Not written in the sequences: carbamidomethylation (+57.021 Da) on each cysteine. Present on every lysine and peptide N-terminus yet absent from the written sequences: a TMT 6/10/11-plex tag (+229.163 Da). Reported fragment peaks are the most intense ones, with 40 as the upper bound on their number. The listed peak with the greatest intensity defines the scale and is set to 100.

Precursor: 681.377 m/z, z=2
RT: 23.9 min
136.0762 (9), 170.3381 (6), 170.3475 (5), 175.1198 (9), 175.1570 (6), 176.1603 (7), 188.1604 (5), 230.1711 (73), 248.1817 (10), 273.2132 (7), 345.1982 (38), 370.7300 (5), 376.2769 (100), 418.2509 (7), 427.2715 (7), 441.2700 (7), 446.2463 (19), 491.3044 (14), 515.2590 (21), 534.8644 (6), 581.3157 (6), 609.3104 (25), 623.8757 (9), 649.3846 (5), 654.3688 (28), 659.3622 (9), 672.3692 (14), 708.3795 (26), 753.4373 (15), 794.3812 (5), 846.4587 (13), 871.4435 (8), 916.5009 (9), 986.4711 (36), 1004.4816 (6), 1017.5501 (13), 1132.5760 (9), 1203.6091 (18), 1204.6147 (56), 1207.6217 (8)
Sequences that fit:
- DTYVYDK (confidence 90%)
Mods: only the fixed ones
Elemental formula: C57[13C]8H98N10[15N]2O19
Matched intensity: 65%
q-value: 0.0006
Order not fixed by the main ion series: none
Labelled peaks:
y1	376.28
y2	491.30
y3	654.37
y4	753.44
y5	916.50
y6	1017.55
b1	345.20
b2	446.25
b3	609.31
b4	708.38
b5	871.44
b6	986.47
a2	418.25
a3	581.32
p-18^2	672.37
imm Y	136.08
cleaved tag	230.17

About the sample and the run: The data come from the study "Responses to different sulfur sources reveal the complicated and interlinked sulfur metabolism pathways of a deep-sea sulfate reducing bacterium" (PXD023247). Sample origin: Oceanidesulfovibrio marinus. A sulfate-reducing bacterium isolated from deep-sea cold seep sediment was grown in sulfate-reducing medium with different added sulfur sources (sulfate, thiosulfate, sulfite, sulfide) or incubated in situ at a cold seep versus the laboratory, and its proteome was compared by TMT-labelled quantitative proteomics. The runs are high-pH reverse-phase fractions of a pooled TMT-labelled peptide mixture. Experimental condition: run type: fraction series; strain: CS1; material: cells. Digested with trypsin. The spectra come from Q Exactive Plus, and fragmentation was by HCD.